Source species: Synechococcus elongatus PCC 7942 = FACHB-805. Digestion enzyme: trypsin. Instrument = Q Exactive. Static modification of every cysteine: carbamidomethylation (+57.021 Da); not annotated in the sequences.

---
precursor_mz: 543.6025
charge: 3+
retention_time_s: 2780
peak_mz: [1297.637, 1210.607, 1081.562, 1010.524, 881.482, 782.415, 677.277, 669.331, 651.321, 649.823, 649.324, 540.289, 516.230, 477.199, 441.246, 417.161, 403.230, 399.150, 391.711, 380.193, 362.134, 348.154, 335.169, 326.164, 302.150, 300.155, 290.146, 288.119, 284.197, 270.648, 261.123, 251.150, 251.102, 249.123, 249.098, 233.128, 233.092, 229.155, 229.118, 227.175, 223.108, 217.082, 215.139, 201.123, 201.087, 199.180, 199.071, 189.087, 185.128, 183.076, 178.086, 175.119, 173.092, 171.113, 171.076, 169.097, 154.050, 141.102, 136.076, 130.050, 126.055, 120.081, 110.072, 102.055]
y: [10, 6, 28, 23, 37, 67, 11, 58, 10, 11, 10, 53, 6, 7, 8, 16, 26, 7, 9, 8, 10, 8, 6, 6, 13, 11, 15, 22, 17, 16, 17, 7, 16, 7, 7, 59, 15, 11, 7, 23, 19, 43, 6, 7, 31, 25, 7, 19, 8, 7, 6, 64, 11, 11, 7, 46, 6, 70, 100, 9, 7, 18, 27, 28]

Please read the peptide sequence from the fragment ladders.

The uncharged mass of the precursor at m/z 543.6025 (3+) is 1627.786 Da.

The y ions, taken from the C-terminus, build up from water plus a proton (19.018):
y1 175.119: +156.101 = R
y2 290.146: +115.027 = D
y3 403.230: +113.084 = L/I
y4 540.289: +137.059 = H
y5 669.331: +129.042 = E
y6 782.415: +113.084 = L/I
y7 881.482: +99.067 = V
y8 1010.524: +129.042 = E
y9 1081.562: +71.038 = A
y10 1210.607: +129.045 = E
y11 1297.637: +87.030 = S
End of the y ladder to MH+: 331.16 = an open gap

Result: [gap 331.16]SEAEVLEHLDR, incomplete where a mass is shown. I and L are not distinguished.

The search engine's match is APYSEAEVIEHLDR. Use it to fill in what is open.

- APY: calculated 331.153, observed 331.16
Calculated mass 1627.784 Da; observed 1627.786 Da.

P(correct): 0.99
Labelled peaks: {"y1 +R": 175.119, "y2 +D": 290.146, "y3 +L": 403.230, "y4 +H": 540.289, "y4 2+": 270.648, "y5 +E": 669.331, "y5 2+": 335.169, "y6 +I": 782.415, "y6 2+": 391.711, "y7 +V": 881.482, "y7 2+": 441.246, "y8 +E": 1010.524, "y9 +A": 1081.562, "y10 +E": 1210.607, "y11 +S": 1297.637, "y11 2+": 649.324, "b2 +AP": 169.097, "y5-H2O": 651.321, "y5-H2O 2+": 326.164, "a2": 141.102, "EA-CO internal": 173.092, "EA-H2O internal": 183.076, "SE-CO internal": 189.087, "SE-H2O internal": 199.071, "EA internal": 201.087, "EV-CO internal": 201.123, "SE internal": 217.082, "YS-CO internal": 223.108, "EV internal": 229.118, "YS-H2O internal": 233.092, "PY-CO internal": 233.128, "YS internal": 251.102, "HL internal": 251.150, "PY internal": 261.123, "SEA internal": 288.119, "AEV internal": 300.155, "PYS internal": 348.154, "IEH internal": 380.193, "SEAE internal": 417.161, "PYSE internal": 477.199, "PYSEAE internal": 677.277, "immonium E": 102.055, "immonium H": 110.072, "immonium Y": 136.076, "y11 2+ isotope": 649.823}